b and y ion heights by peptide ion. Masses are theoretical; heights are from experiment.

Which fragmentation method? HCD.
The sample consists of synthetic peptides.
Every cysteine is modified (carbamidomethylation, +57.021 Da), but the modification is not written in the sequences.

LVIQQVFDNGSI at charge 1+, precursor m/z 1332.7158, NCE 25
213.160	96 = b2
326.244	55 = b3
454.302	139 = b4
582.361	629 = b5
652.294	194 = y6
681.429	999 = b6
751.362	213 = y7
828.498	312 = b7
879.421	206 = y8
943.525	257 = b8
1007.479	163 = y9
1057.568	208 = b9
1114.589	255 = b10
1120.563	74 = y10
1201.621	115 = b11

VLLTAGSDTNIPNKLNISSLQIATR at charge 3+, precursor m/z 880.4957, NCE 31
175.119	110 = y1
213.160	999 = b2
276.167	79 = y2
326.244	208 = b3
347.204	87 = y3
427.292	123 = b4
460.288	74 = y4
498.329	84 = b5
588.346	102 = y5
701.430	52 = y6
769.433	88 = b15^2
777.952	578 = y14^2
788.462	146 = y7
875.495	470 = y8
942.039	206 = y17^2
988.579	155 = y9
999.553	102 = y18^2
1043.069	154 = y19^2
1071.579	654 = y20^2
1085.584	115 = b11
1102.621	213 = y10
1107.098	691 = y21^2
1157.622	748 = y22^2
1214.164	373 = y23^2
1554.896	585 = y14

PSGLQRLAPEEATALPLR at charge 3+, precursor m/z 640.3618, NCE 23
175.119	34 = y1
185.092	187 = b2
242.114	19 = b3
335.716	67 = y6^2
355.198	57 = b4
371.235	22 = y7^2
376.724	59 = b7^2
385.256	431 = y3
412.243	725 = b8^2
460.769	69 = b9^2
483.256	24 = b5
498.340	390 = y4
525.291	288 = b10^2
548.803	999 = y10^2
569.377	498 = y5
584.322	92 = y11^2
589.812	568 = b11^2
625.330	781 = b12^2
670.425	626 = y6
675.854	495 = b13^2
711.373	345 = b14^2
718.915	30 = y13^2
741.462	341 = y7
752.441	78 = b7
767.915	200 = b15^2
782.944	181 = y14^2
823.478	738 = b8
839.486	65 = y15^2
867.997	616 = y16^2
870.504	147 = y8
911.513	653 = y17^2
999.547	55 = y9
1049.574	27 = b10
1096.600	343 = y10
1178.616	24 = b11

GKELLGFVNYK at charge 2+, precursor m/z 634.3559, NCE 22
147.113	54 = y1
186.124	402 = b2
310.176	70 = y2
315.166	196 = b3
424.219	108 = y3
428.250	314 = b4
523.287	107 = y4
541.334	600 = b5
598.356	82 = b6
605.845	43 = y10^2
670.356	125 = y5
727.377	999 = y6
745.424	65 = b7
840.461	463 = y7
844.493	91 = b8
953.545	330 = y8
958.536	63 = b9
1082.588	506 = y9
1121.599	66 = b10

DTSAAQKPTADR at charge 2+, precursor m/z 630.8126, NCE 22
175.119	416 = y1
375.151	147 = b4
443.741	145 = y8^2
446.188	198 = b5
479.259	169 = y9^2
522.775	652 = y10^2
559.283	986 = y5
573.299	999 = y11^2
574.247	293 = b6
687.378	349 = y6
815.437	345 = y7
886.474	403 = y8
1086.506	525 = b11

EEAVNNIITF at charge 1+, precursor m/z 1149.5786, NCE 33
259.092	319 = b2
267.134	194 = y2
330.130	785 = b3
543.241	361 = b5
657.284	744 = b6
770.368	999 = b7

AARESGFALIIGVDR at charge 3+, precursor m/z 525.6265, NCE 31
175.119	176 = y1
280.164	78 = y5^2
290.146	24 = y2
336.706	25 = y6^2
360.177	32 = b7^2
389.214	91 = y3
395.696	119 = b8^2
446.236	979 = y4
452.238	119 = b9^2
508.780	13 = b10^2
559.320	999 = y5
572.279	20 = b6
672.404	382 = y6
719.347	137 = b7
785.488	79 = y7
790.384	586 = b8
903.468	657 = b9
1016.552	205 = b10

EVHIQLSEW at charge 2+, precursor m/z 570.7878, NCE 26
205.097	999 = y1
229.118	8 = b2
304.164	9 = b5^2
334.140	94 = y2
360.706	11 = b6^2
366.177	104 = b3
404.222	27 = b7^2
421.172	58 = y3
468.743	19 = b8^2
479.261	152 = b4
506.267	8 = y8^2
534.256	29 = y4
607.320	235 = b5
662.314	9 = y5
720.404	393 = b6
775.398	4 = y6
807.436	321 = b7
912.457	10 = y7
936.479	671 = b8
1011.526	4 = y8

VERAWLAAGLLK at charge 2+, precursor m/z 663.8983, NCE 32
147.113	584 = y1
229.118	36 = b2
260.197	567 = y2
373.281	67 = y3
385.219	73 = b3
413.732	42 = b7^2
430.302	160 = y4
449.251	48 = b8^2
456.257	26 = b4
477.761	205 = b9^2
501.340	116 = y5
534.303	47 = b10^2
549.843	116 = y10^2
572.377	101 = y6
590.846	11 = b11^2
642.336	52 = b5
685.461	65 = y7
755.420	124 = b6
826.457	185 = b7
871.540	58 = y8
897.494	167 = b8
942.577	62 = y9
954.516	963 = b9
1067.600	999 = b10
1180.684	404 = b11

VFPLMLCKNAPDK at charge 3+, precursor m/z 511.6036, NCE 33
147.113	130 = y1
247.144	227 = b2
262.140	49 = y2
344.197	7 = b3
359.193	292 = y3
416.703	52 = y7^2
430.230	161 = y4
473.245	99 = y8^2
538.765	356 = y9^2
544.273	147 = y5
595.307	286 = y10^2
643.833	999 = y11^2
672.367	125 = y6
717.368	73 = y12^2
832.398	291 = y7
945.482	278 = y8
1076.523	313 = y9
1189.607	75 = y10

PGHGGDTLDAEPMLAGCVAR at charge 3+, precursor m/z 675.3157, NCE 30
155.081	10 = b2
175.119	88 = y1
246.156	35 = y2
292.140	37 = b3
311.633	14 = b7^2
345.224	31 = y3
349.162	11 = b4
373.703	13 = y7^2
406.183	13 = b5
425.688	487 = b9^2
461.207	208 = b10^2
487.749	556 = y9^2
505.255	54 = y4
521.210	97 = b6
525.728	108 = b11^2
562.277	560 = y5
574.254	388 = b12^2
622.258	111 = b7
633.314	756 = y6
639.775	48 = b13^2
696.317	36 = b14^2
735.342	127 = b8
746.398	689 = y7
850.369	292 = b9
877.438	287 = y8
921.406	267 = b10
974.491	999 = y9
1050.449	542 = b11
1103.534	35 = y10
1278.542	71 = b13

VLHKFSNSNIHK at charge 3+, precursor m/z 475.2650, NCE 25
147.113	75 = y1
213.160	136 = b2
284.172	37 = y2
299.669	11 = y5^2
313.195	6 = b5^2
350.219	59 = b3
356.711	11 = b6^2
397.256	14 = y3
400.206	10 = y7^2
413.732	8 = b7^2
457.248	14 = b8^2
473.741	22 = y8^2
478.314	11 = b4
511.299	23 = y4
514.270	16 = b9^2
537.788	136 = y9^2
570.812	19 = b10^2
598.331	89 = y5
606.318	999 = y10^2
639.341	79 = b11^2
662.860	187 = y11^2
712.374	20 = y6
799.406	21 = y7
826.457	4 = b7
913.489	2 = b8
946.474	61 = y8
1027.532	6 = b9
1074.569	12 = y9
1140.616	14 = b10